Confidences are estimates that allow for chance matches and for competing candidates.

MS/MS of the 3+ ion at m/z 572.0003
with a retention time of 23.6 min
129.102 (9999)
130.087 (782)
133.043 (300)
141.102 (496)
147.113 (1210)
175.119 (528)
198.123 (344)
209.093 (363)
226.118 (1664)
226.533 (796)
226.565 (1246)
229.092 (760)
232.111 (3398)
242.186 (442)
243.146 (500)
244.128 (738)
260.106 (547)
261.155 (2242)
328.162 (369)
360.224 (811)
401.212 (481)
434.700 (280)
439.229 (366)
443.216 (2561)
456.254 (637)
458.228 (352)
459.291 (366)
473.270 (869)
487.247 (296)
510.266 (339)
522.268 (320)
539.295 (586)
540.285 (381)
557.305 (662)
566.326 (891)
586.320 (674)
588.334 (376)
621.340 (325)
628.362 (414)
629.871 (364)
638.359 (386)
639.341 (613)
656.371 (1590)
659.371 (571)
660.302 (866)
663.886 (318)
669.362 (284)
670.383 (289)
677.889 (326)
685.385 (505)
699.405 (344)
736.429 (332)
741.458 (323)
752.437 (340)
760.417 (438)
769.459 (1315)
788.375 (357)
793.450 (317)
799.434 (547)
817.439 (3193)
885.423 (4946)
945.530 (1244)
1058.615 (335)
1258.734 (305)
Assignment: KNNVTVIKGTAEVVNK
Probability correct: 99%
Other candidates: none close
Modified residues: none | Share of listed intensity explained: 64% | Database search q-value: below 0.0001 | Protein: Dihydrolipoyl dehydrogenase (Ferpe_0825, H9UBP8) | Location: 103-118 | Taxon: Fervidobacterium pennivorans | Order not fixed by the main ion series: N3-V4
Labelled peaks: y1-H2O+ at 129.102, y1-NH3+ at 130.087, y1+ at 147.113, b2-NH3+ at 226.118, int NN at 229.092, int IK at 242.186, b2+ at 243.146, y2-NH3+ at 244.128, y2+ at 261.155, int NNV at 328.162, y3+ at 360.224, b4-NH3+ at 439.229, b4+ at 456.254, y4+ at 459.291, y9++ at 473.270, b5-H2O+ at 539.295, b5-NH3+ at 540.285, b5+ at 557.305, prec-NH3+++ at 566.326, y5+ at 588.334, b12++ at 628.362, y12++ at 629.871, b6-H2O+ at 638.359, b6-NH3+ at 639.341, b6+ at 656.371, y6+ at 659.371, b13-NH3++ at 669.362, b13++ at 677.889, y14++ at 736.429, a7+ at 741.458, b7-NH3+ at 752.437, y7+ at 760.417, b7+ at 769.459, y15++ at 793.450, y8-H2O+ at 799.434, y8+ at 817.439, y9+ at 945.530, y10+ at 1058.615, y12+ at 1258.734

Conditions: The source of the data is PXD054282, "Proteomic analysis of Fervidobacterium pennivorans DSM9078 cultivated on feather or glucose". The sample was sourced from Fervidobacterium pennivorans DSM 9078. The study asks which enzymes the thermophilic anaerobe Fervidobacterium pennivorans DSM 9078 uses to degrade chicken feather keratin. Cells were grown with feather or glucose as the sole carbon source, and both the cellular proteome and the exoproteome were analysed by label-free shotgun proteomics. Recorded for this sample: strain: DSM 9078; genome: CP003260. Protein cleavage by trypsin. Note that the instrument was Orbitrap Exploris 480.